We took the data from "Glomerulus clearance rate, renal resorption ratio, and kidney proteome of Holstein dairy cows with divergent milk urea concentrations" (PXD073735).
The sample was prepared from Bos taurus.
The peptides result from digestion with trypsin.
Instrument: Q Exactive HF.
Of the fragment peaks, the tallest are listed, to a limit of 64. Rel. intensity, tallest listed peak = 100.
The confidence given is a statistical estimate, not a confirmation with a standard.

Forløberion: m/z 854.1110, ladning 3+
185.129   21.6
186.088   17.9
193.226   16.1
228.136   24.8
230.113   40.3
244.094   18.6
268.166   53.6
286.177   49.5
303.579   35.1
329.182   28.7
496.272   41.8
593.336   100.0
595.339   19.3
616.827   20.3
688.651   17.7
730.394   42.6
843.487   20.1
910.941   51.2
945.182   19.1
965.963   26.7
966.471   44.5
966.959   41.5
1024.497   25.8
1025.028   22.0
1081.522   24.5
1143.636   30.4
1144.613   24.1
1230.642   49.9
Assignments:
593.336 y5
730.394 y6
843.487 y7
1143.636 y11
1230.642 y12
910.941 y17^2+
1024.497 y19^2+
1081.522 y20^2+
185.129 b2
286.177 b3
965.963 y18-18^2+
966.471 y18-17^2+
268.166 b3-18
496.272 b5-17
595.339 b6-17
186.088 int QG
329.182 int TLN
Matches:
1. LATLNVQGQEFESGGSVIHPLNLH [high, 90%]
PTMs: none; Precursor mass error: +1.2 ppm; Neutral mass: 2559.311 Da; Residues the ladder does not order: L1-A2, V6-Q7, G8-E12, G14-V17, P20-H24